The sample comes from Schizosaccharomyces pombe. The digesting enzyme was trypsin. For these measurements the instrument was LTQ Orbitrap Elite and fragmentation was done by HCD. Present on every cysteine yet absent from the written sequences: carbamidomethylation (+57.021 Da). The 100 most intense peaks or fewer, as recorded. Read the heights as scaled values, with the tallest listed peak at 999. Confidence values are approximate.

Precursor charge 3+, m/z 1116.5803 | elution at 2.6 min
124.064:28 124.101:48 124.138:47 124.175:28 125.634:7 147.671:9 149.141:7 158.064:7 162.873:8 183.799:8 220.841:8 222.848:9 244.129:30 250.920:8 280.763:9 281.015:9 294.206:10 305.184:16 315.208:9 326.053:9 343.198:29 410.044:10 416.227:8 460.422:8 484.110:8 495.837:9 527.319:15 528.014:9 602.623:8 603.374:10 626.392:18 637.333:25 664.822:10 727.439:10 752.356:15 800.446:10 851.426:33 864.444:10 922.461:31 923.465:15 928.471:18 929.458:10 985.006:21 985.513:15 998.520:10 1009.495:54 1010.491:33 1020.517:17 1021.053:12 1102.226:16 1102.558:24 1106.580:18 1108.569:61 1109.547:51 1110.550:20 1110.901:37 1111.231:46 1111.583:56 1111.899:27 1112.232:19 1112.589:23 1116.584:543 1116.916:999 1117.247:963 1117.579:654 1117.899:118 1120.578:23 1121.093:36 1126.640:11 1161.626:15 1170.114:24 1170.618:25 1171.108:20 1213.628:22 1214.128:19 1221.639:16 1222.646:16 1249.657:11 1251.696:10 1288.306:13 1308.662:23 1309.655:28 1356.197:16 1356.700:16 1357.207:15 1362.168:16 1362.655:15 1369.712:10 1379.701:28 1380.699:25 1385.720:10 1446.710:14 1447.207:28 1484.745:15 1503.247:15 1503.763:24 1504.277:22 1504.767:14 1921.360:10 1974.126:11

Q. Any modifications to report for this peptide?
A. Nope.

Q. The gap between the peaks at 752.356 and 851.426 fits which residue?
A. Difference 99.070, in line with valine (V) (residue mass 99.068).

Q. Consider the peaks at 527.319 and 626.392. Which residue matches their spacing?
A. Observed difference: 99.073. Matching residue: valine (V). Residue mass: 99.068.

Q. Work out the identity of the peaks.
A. b3 at 244.13, y3 at 305.18, b4 at 343.20, b6 at 527.32, b7 at 626.39, y6 at 637.33, b8 at 727.44, y7 at 752.36, y8 at 851.43, y9 at 922.46, y9 M+1 at 923.47, b17²⁺ at 928.47, b18²⁺ at 985.01, b18²⁺ M+1 at 985.51, y10 at 1009.50, y10 M+1 at 1010.49, b19²⁺ at 1020.52, y11 at 1108.57, precursor-NH3³⁺ at 1110.90, precursor-NH3³⁺ M+1 at 1111.23, b21-H2O²⁺ at 1111.58, precursor³⁺ at 1116.58, precursor³⁺ M+1 at 1116.92, precursor³⁺ M+2 at 1117.25, precursor³⁺ M+3 at 1117.58, b21²⁺ at 1120.58, b22-NH3²⁺ at 1161.63, b22²⁺ at 1170.11, b22²⁺ M+1 at 1170.62, b23²⁺ at 1213.63, b23²⁺ M+1 at 1214.13, y12 at 1221.64, y12 M+1 at 1222.65, y13 at 1308.66, y13 M+1 at 1309.66, b26²⁺ at 1356.20, b26²⁺ M+1 at 1356.70, b26²⁺ M+2 at 1357.21, b13 at 1369.71, y14 at 1379.70, y14 M+1 at 1380.70, y27²⁺ at 1446.71, y27²⁺ M+1 at 1447.21, b14 at 1484.75, y28²⁺ at 1503.25

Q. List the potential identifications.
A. TAAVLAVTEVREEDKNELASIVSAVDANFSAK
Estimated probability: 99%
Other contenders: none in contention

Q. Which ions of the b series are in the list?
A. b3, b4, b6, b7, b8, b13, b14, b17, b18, b19, b21, b22, b23 and b26.

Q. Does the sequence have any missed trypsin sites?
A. After R11 and K15; 2 in total.

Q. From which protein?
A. Large ribosomal subunit protein eL8 (rpl8, O13672), residues 194 to 225.